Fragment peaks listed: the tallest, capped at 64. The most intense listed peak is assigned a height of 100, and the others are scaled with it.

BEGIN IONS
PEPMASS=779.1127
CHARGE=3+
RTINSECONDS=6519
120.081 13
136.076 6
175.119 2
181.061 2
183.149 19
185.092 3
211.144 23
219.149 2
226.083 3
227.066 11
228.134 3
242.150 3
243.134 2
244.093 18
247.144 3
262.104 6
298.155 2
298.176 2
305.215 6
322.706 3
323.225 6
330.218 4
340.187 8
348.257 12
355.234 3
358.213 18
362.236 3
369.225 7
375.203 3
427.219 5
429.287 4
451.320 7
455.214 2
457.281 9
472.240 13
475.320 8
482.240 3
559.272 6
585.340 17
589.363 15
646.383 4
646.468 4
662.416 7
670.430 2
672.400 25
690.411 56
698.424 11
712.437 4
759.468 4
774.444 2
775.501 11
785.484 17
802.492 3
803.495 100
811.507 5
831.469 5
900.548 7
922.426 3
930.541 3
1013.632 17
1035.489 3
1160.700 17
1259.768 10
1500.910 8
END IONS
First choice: [TMTpro]-GLNTIPLFVQLLYSPIEN
Confidence: 99%
Mods: a TMTpro tag on the N-terminus | Monoisotopic mass: 2334.3160 Da | Precursor mass error: +0.1 ppm | Share of listed intensity explained: 82% | Taxon: Rattus norvegicus | Precursor neutral mass: 2334.316 Da | Termini: one end was not made by the enzyme | Order not fixed by the main ion series: Q10-L11, L12-Y13, P15-I16, E17-N18
Explained peaks:
y2	262.104
y4	472.240
y5	559.272
b1	362.236
b2	475.320
b3	589.363
b4	690.411
b5	803.495
b6	900.548
b7	1013.632
b8	1160.700
b9	1259.768
b11	1500.910
y2-H2O	244.093
y4-NH3	455.214
b4-H2O	672.400
b5-H2O	785.484
a4	662.416
a5	775.501
internal IP-CO	183.149
internal SP	185.092
internal IP	211.144
internal FV-CO	219.149
internal LN	228.134
internal QL	242.150
internal IE	243.134
internal FV	247.144
internal SPI	298.176
internal PIE	340.187
internal QLL	355.234
internal PLF	358.213
internal FVQ	375.203
internal SPIE	427.219
internal PLFV	457.281
internal PLFVQ	585.340
internal PLFVQL	698.424
immonium F	120.081
immonium Y	136.076
intact tag	305.215

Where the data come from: The sample is from Rattus norvegicus. The sample: material: hippocampus; time: aged (70 weeks old at start); tmt mix: ethanol gavage and water gavage rats; fraction: 1. The peptides come from proteins digested with trypsin. MS instrument: Q Exactive HF.